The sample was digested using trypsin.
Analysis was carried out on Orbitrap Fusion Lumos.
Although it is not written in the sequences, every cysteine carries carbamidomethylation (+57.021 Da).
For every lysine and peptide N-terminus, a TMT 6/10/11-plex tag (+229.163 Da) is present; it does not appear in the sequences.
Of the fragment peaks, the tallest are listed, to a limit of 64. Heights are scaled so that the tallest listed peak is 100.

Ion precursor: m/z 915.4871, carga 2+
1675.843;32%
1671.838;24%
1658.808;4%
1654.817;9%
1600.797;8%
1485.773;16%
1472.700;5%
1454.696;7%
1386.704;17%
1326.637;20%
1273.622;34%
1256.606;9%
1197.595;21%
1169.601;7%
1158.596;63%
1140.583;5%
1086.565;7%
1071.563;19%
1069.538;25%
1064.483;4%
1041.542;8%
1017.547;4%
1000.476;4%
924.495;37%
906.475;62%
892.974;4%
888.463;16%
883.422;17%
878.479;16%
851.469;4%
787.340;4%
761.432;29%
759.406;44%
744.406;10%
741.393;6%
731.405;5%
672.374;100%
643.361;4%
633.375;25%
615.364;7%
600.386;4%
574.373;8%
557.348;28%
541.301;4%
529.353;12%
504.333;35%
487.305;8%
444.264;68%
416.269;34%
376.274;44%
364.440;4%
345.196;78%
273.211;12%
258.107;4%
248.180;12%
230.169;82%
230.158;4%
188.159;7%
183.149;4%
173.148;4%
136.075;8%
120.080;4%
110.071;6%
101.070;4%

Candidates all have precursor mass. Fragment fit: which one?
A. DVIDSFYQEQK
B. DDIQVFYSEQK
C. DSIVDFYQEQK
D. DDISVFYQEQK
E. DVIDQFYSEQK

A; DVIDSFYQEQK. The counts of b and y ions that match are 20 for A, 8 for B, 14 for C, 14 for D and 14 for E.

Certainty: firm
Ions assigned: 376.274 [y1]; 504.333 [y2]; 633.375 [y3]; 761.432 [y4]; 924.495 [y5]; 1071.563 [y6]; 1158.596 [y7]; 1273.622 [y8]; 1386.704 [y9]; 1485.773 [y10]; 345.196 [b1]; 444.264 [b2]; 557.348 [b3]; 672.374 [b4]; 759.406 [b5]; 906.475 [b6]; 1069.538 [b7]; 1197.595 [b8]; 1326.637 [b9]; 1454.696 [b10]; 487.305 [y2-NH3]; 615.364 [y3-H2O]; 744.406 [y4-NH3]; 1140.583 [y7-H2O]; 1256.606 [y8-NH3]; 741.393 [b5-H2O]; 888.463 [b6-H2O]; 416.269 [a2]; 529.353 [a3]; 878.479 [a6]; 1041.542 [a7]; 1169.601 [a8]; 258.107 [QE internal]; 101.070 [imm(Q)]; 120.080 [imm(F)]; 136.075 [imm(Y)]; 230.169 [whole tag]